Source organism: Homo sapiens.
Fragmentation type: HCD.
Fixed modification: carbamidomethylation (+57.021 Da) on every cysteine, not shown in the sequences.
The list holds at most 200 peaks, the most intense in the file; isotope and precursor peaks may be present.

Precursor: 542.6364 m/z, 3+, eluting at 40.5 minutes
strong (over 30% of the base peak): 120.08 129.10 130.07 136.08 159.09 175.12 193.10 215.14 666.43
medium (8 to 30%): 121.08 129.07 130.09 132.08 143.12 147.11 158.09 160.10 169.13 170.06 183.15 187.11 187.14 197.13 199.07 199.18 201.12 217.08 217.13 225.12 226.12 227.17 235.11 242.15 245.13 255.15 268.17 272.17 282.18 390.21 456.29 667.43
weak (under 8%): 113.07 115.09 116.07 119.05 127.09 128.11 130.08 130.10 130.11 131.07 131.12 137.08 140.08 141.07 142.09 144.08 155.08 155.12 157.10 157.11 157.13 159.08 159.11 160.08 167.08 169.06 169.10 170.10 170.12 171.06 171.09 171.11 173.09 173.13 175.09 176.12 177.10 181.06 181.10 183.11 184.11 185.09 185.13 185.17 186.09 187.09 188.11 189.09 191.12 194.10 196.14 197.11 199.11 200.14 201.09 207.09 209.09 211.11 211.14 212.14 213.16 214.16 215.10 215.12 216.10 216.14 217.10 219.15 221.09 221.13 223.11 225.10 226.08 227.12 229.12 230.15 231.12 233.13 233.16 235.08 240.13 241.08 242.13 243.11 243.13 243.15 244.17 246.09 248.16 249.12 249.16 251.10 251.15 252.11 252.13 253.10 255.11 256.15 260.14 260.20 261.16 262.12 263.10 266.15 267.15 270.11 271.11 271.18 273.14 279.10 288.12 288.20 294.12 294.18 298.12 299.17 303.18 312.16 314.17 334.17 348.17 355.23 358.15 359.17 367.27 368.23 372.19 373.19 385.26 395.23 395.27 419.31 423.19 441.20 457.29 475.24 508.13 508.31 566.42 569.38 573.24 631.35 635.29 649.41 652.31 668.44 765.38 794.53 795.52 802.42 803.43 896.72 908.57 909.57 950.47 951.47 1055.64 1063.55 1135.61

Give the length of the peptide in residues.
Number of residues: 13.

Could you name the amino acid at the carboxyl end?
Arginine, R.

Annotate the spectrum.
175.12,y1 +R
272.17,y2 +P
385.26,y3 +L
456.29,y4 +A
569.38,y5 +I
666.43,y6 +P
794.53,y7 +K
908.57,y8 +N
1055.64,y9 +F
157.11,y1-H2O
158.09,y1-NH3
255.15,y2-NH3
368.23,y3-NH3
260.14,a2
282.18,int. PIA
359.17,int. PFN
120.08,imm F
159.09,imm W
121.08,imm F isotope
160.10,imm W isotope
176.12,y1 isotope
256.15,y2-NH3 isotope
667.43,y6 isotope
668.44,y6 2nd isotope
909.57,y8 isotope

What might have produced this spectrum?
- WTWPFNKPIALPR | 99%

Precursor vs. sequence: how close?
-0.3 ppm, based on a calculated m/z of 542.6365.

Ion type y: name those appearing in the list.
y1, y2, y3, y4, y5, y6, y7, y8 and y9.

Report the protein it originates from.
4-galactosyl-N-acetylglucosaminide 3-alpha-L-fucosyltransferase FUT6 (FUT6, P51993), residues 67 to 79.